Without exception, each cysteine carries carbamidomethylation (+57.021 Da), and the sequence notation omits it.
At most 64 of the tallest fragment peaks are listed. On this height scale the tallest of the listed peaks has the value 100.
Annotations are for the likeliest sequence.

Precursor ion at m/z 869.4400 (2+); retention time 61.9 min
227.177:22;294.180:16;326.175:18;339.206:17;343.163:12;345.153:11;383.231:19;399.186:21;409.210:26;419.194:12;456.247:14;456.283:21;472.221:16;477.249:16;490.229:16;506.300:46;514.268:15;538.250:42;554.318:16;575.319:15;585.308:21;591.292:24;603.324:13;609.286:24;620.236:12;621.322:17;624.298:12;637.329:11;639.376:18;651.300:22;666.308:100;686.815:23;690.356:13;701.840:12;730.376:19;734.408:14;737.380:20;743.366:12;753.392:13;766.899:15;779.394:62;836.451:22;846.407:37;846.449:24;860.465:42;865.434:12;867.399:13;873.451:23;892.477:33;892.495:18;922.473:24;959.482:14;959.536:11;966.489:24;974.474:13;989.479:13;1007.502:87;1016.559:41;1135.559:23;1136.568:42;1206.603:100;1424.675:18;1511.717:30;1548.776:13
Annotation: 294.180 y2+ +FK; 409.210 y3+ +D; 538.250 y4+ +E; 609.286 y5+ +A; 666.308 y6+ +G; 779.394 y7+ +L; 892.477 y8+ +L; 1007.502 y9+ +D; 1135.559 y10+ +Q; 1206.603 y11+ +A; 1424.675 y13+ +SM; 1511.717 y14+ +S; 227.177 b2+ +LL; 603.324 b6+; 846.407 b8+ +QD; 959.482 b9+ +L; 989.479 y9-H2O+; 383.231 b4-H2O+; 514.268 b5-H2O+; 585.308 b6-H2O+; 575.319 a6+; 419.194 internal-LSSM
Candidate: LLSSMAQDLLGAEDFK (prob. 99%)
Modified residues: none
Molecular formula: C76H124N18O26S
Precursor error: -0.0 ppm
Cleavages seen: 12 of 15
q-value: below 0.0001
Neutral mass: 1736.865 Da
Residues whose order the peaks leave open: S4-M5, F15-K16

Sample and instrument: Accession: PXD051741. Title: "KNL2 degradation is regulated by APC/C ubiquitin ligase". Sample from Arabidopsis thaliana. The sample: extract: IgG bead affinity purification, in-gel tryptic digest. Cleavage enzyme: trypsin. Instrument for these spectra: maXis.